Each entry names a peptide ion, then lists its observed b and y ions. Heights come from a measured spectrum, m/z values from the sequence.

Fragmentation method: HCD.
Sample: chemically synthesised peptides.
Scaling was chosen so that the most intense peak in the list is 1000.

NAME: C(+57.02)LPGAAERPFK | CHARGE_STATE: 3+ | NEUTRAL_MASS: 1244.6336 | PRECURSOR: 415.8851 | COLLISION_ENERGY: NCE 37
| Peak m/z | Height | Ion |
| ----- | ----- | ----- |
| 147.113 | 110 | y(1) |
| 274.122 | 80 | b(2) |
| 294.181 | 40 | y(2) |
| 374.211 | 40 | y(6)++ |
| 391.234 | 150 | y(3) |
| 409.730 | 20 | y(7)++ |
| 438.240 | 60 | y(8)++ |
| 486.767 | 130 | y(9)++ |
| 547.335 | 100 | y(4) |
| 676.378 | 90 | y(5) |
| 818.452 | 270 | y(7) |
| 875.473 | 1000 | y(8) |
$$$$

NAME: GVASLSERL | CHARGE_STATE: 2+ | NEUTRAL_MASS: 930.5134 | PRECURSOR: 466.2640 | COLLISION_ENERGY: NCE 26
| Peak m/z | Height | Ion |
| ----- | ----- | ----- |
| 157.097 | 440 | b(2) |
| 228.134 | 170 | b(3) |
| 288.203 | 20 | y(2) |
| 309.184 | 40 | y(5)++ |
| 315.166 | 70 | b(4) |
| 352.701 | 20 | y(6)++ |
| 388.219 | 60 | y(7)++ |
| 417.246 | 60 | y(3) |
| 428.250 | 20 | b(5) |
| 504.278 | 550 | y(4) |
| 617.362 | 350 | y(5) |
| 644.325 | 20 | b(7) |
| 704.394 | 650 | y(6) |
| 775.431 | 1000 | y(7) |
| 800.426 | 10 | b(8) |
$$$$

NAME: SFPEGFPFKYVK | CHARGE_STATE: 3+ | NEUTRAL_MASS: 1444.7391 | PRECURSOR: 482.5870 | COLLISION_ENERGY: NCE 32
| Peak m/z | Height | Ion |
| ----- | ----- | ----- |
| 147.113 | 400 | y(1) |
| 235.108 | 290 | b(2) |
| 246.181 | 190 | y(2) |
| 391.234 | 390 | y(6)++ |
| 409.245 | 270 | y(3) |
| 493.279 | 90 | y(8)++ |
| 537.340 | 230 | y(4) |
| 557.800 | 150 | y(9)++ |
| 606.327 | 520 | y(10)++ |
| 684.408 | 190 | y(5) |
| 781.461 | 1000 | y(6) |
| 928.529 | 110 | y(7) |
| 985.551 | 530 | y(8) |
| 1114.593 | 340 | y(9) |
$$$$

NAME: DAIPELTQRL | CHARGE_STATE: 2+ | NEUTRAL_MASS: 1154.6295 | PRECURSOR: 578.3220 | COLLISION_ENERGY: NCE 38
| Peak m/z | Height | Ion |
| ----- | ----- | ----- |
| 132.102 | 20 | y(1) |
| 187.071 | 200 | b(2) |
| 288.203 | 30 | y(2) |
| 300.155 | 30 | b(3) |
| 416.262 | 60 | y(3) |
| 428.748 | 190 | y(7)++ |
| 517.309 | 300 | y(4) |
| 630.393 | 530 | y(5) |
| 759.436 | 370 | y(6) |
| 856.489 | 1000 | y(7) |
| 969.573 | 10 | y(8) |
$$$$

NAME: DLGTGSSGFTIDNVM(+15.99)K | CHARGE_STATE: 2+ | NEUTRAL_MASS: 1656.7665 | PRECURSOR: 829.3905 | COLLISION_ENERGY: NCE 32
| Peak m/z | Height | Ion |
| ----- | ----- | ----- |
| 147.113 | 190 | y(1) |
| 229.118 | 1000 | b(2) |
| 286.140 | 670 | b(3) |
| 294.148 | 850 | y(2) |
| 387.187 | 270 | b(4) |
| 393.217 | 260 | y(3) |
| 444.209 | 180 | b(5) |
| 492.247 | 30 | y(8)++ |
| 507.260 | 620 | y(4) |
| 531.241 | 110 | b(6) |
| 618.273 | 60 | b(7) |
| 622.286 | 960 | y(5) |
| 636.300 | 20 | y(12)++ |
| 675.294 | 40 | b(8) |
| 686.824 | 30 | y(13)++ |
| 715.335 | 50 | y(14)++ |
| 735.371 | 500 | y(6) |
| 771.877 | 10 | y(15)++ |
| 822.363 | 50 | b(9) |
| 836.418 | 920 | y(7) |
| 923.411 | 40 | b(10) |
| 983.487 | 350 | y(8) |
| 1036.495 | 20 | b(11) |
| 1040.508 | 720 | y(9) |
| 1127.540 | 590 | y(10) |
| 1214.572 | 310 | y(11) |
| 1265.564 | 10 | b(13) |
| 1271.594 | 600 | y(12) |
| 1372.641 | 70 | y(13) |
| 1429.663 | 180 | y(14) |
$$$$

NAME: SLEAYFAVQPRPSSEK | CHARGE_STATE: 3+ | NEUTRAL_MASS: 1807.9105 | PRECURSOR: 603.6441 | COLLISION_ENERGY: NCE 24
| Peak m/z | Height | Ion |
| ----- | ----- | ----- |
| 147.113 | 20 | y(1) |
| 201.123 | 400 | b(2) |
| 330.166 | 160 | b(3) |
| 400.717 | 30 | y(7)++ |
| 401.203 | 110 | b(4) |
| 464.746 | 50 | y(8)++ |
| 514.280 | 110 | y(9)++ |
| 547.272 | 20 | y(5) |
| 549.799 | 220 | y(10)++ |
| 564.266 | 30 | b(5) |
| 623.333 | 500 | y(11)++ |
| 704.865 | 510 | y(12)++ |
| 740.383 | 600 | y(13)++ |
| 800.426 | 90 | y(7) |
| 804.904 | 1000 | y(14)++ |
| 928.485 | 40 | y(8) |
| 1027.553 | 20 | y(9) |
| 1098.590 | 20 | y(10) |
$$$$

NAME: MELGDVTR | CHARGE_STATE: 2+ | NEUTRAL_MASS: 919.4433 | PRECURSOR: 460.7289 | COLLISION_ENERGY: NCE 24
| Peak m/z | Height | Ion |
| ----- | ----- | ----- |
| 175.119 | 30 | y(1) |
| 261.090 | 710 | b(2) |
| 276.167 | 30 | y(2) |
| 330.687 | 50 | y(6)++ |
| 374.174 | 60 | b(3) |
| 375.235 | 80 | y(3) |
| 490.262 | 50 | y(4) |
| 547.283 | 480 | y(5) |
| 660.367 | 1000 | y(6) |
| 789.410 | 290 | y(7) |
$$$$

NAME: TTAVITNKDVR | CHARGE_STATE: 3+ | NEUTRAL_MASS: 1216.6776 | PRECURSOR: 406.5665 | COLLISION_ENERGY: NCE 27
| Peak m/z | Height | Ion |
| ----- | ----- | ----- |
| 203.103 | 270 | b(2) |
| 259.158 | 10 | y(4)++ |
| 274.187 | 1000 | y(2) |
| 316.180 | 30 | y(5)++ |
| 366.704 | 160 | y(6)++ |
| 373.208 | 30 | b(4) |
| 389.214 | 130 | y(3) |
| 423.246 | 430 | y(7)++ |
| 472.780 | 320 | y(8)++ |
| 486.292 | 20 | b(5) |
| 508.298 | 810 | y(9)++ |
| 517.309 | 90 | y(4) |
| 558.822 | 290 | y(10)++ |
| 631.352 | 200 | y(5) |
| 732.400 | 570 | y(6) |
| 845.484 | 360 | y(7) |
| 944.552 | 50 | y(8) |
$$$$

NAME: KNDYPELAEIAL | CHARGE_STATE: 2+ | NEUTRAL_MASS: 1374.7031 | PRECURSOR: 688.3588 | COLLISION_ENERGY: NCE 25
| Peak m/z | Height | Ion |
| ----- | ----- | ----- |
| 132.102 | 120 | y(1) |
| 203.139 | 520 | y(2) |
| 316.223 | 90 | y(3) |
| 358.172 | 10 | b(3) |
| 430.711 | 70 | b(7)++ |
| 445.266 | 30 | y(4) |
| 466.230 | 200 | b(8)++ |
| 516.303 | 30 | y(5) |
| 521.235 | 290 | b(4) |
| 530.751 | 720 | b(9)++ |
| 587.293 | 440 | b(10)++ |
| 622.812 | 270 | b(11)++ |
| 747.331 | 80 | b(6) |
| 855.482 | 90 | y(8) |
| 860.415 | 180 | b(7) |
| 931.452 | 200 | b(8) |
| 1018.546 | 10 | y(9) |
| 1060.495 | 1000 | b(9) |
| 1173.579 | 320 | b(10) |
| 1244.616 | 70 | b(11) |
$$$$

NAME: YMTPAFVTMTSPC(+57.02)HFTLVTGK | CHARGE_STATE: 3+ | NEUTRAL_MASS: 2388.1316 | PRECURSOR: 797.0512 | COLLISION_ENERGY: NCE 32
| Peak m/z | Height | Ion |
| ----- | ----- | ----- |
| 147.113 | 360 | y(1) |
| 204.134 | 290 | y(2) |
| 295.111 | 1000 | b(2) |
| 305.182 | 590 | y(3) |
| 396.159 | 280 | b(3) |
| 404.250 | 200 | y(4) |
| 517.334 | 80 | y(5) |
| 531.774 | 90 | y(9)++ |
| 580.300 | 300 | y(10)++ |
| 618.382 | 150 | y(6) |
| 623.816 | 110 | y(11)++ |
| 674.340 | 170 | y(12)++ |
| 739.860 | 150 | y(13)++ |
| 765.451 | 200 | y(7) |
| 790.384 | 410 | y(14)++ |
| 839.918 | 230 | y(15)++ |
| 902.509 | 190 | y(8) |
| 913.452 | 240 | y(16)++ |
| 948.971 | 130 | y(17)++ |
| 997.497 | 270 | y(18)++ |
| 1048.021 | 130 | y(19)++ |
| 1062.540 | 100 | y(9) |
| 1159.593 | 480 | y(10) |
| 1246.625 | 230 | y(11) |
| 1347.673 | 230 | y(12) |
| 1478.713 | 170 | y(13) |
| 1579.761 | 230 | y(14) |
$$$$

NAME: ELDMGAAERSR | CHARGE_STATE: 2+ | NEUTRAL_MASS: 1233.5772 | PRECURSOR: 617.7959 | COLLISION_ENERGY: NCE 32
| Peak m/z | Height | Ion |
| ----- | ----- | ----- |
| 175.119 | 70 | y(1) |
| 243.134 | 30 | b(2) |
| 262.151 | 40 | y(2) |
| 345.188 | 20 | y(6)++ |
| 358.161 | 70 | b(3) |
| 373.699 | 40 | y(7)++ |
| 418.252 | 60 | y(3) |
| 439.219 | 1000 | y(8)++ |
| 496.733 | 110 | y(9)++ |
| 547.295 | 10 | y(4) |
| 553.275 | 180 | y(10)++ |
| 689.369 | 10 | y(6) |
| 746.390 | 60 | y(7) |
| 877.431 | 20 | y(8) |
| 973.441 | 20 | b(9) |
| 992.458 | 40 | y(9) |
| 1060.473 | 20 | b(10) |
$$$$

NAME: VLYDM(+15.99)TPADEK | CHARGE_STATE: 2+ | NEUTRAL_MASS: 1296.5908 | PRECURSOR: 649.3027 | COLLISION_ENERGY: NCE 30
| Peak m/z | Height | Ion |
| ----- | ----- | ----- |
| 147.113 | 360 | y(1) |
| 213.160 | 750 | b(2) |
| 276.155 | 260 | y(2) |
| 376.223 | 70 | b(3) |
| 543.226 | 410 | y(9)++ |
| 559.272 | 740 | y(5) |
| 599.768 | 130 | y(10)++ |
| 660.320 | 270 | y(6) |
| 807.355 | 400 | y(7) |
| 922.382 | 630 | y(8) |
| 1022.450 | 200 | b(9) |
| 1085.446 | 1000 | y(9) |
| 1198.530 | 180 | y(10) |
$$$$

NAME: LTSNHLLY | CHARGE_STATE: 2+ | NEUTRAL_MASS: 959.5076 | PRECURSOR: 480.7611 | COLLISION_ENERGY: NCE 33
| Peak m/z | Height | Ion |
| ----- | ----- | ----- |
| 182.081 | 640 | y(1) |
| 215.139 | 280 | b(2) |
| 277.140 | 50 | b(5)++ |
| 295.165 | 130 | y(2) |
| 333.682 | 40 | b(6)++ |
| 545.308 | 120 | y(4) |
| 553.273 | 1000 | b(5) |
| 659.351 | 40 | y(5) |
| 666.357 | 890 | b(6) |
| 746.383 | 210 | y(6) |
| 779.441 | 100 | b(7) |
| 847.431 | 330 | y(7) |
$$$$